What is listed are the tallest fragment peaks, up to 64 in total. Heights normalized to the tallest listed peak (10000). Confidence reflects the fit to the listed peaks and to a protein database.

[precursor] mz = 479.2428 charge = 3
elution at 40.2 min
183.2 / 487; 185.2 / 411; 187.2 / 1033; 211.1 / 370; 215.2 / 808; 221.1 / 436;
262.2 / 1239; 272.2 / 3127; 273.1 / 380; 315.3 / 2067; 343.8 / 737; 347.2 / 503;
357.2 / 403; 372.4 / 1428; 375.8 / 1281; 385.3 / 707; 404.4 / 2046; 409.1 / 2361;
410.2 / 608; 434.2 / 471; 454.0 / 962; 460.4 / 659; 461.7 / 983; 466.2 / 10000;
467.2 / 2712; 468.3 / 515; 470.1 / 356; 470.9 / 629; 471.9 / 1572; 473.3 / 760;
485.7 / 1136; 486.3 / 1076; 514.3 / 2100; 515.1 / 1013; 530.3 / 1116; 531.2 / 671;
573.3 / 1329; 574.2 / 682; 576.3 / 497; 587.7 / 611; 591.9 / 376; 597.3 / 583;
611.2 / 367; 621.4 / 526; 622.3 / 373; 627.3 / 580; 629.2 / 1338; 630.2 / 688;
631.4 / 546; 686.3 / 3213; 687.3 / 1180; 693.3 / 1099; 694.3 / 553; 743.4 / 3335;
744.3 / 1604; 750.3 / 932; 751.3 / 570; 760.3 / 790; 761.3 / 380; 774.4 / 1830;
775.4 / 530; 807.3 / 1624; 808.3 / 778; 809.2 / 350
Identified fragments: 262.2 y2, 409.1 y3, 466.2 y4, 629.2 y5, 315.3 y5^2+, 686.3 y6, 343.8 y6^2+, 743.4 y7, 372.4 y7^2+, 454.0 y8^2+, 591.9 y10^2+, 530.3 b4, 693.3 b5, 347.2 b5^2+, 750.3 b6, 375.8 b6^2+, 807.3 b7, 404.4 b7^2+, 485.7 b8^2+, 514.3 b9^2+, 410.2 y3 isotope, 467.2 y4 isotope, 630.2 y5 isotope, 687.3 y6 isotope, 694.3 b5 isotope, 744.3 y7 isotope, 751.3 b6 isotope, 808.3 b7 isotope
Candidate: RPLYYGGYGFSR (99%)
Modified residues: none | Formula: C68H94N18O17 | Precursor mass error: +1.5 ppm | Matched intensity: 64% | Bonds covered: 8 of 11 | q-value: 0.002 | Protein match: Keratin-associated protein 19-5 (Krtap19-5, O08632) | Position in protein: 49-60 | Observed mass: 1434.707 Da | Cleavage: one end was not made by the enzyme | Residues the ladder does not order: R1-P2, L3-Y4, S11-R12

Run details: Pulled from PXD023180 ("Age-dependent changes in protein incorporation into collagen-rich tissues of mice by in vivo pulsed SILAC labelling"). Taxon: Mus musculus. Recorded for this sample: treatment: pulsed SILAC heavy lysine diet. The peptides result from digestion with trypsin. Fragmentation by CID. Fragment m/z values are accurate only to about 0.5.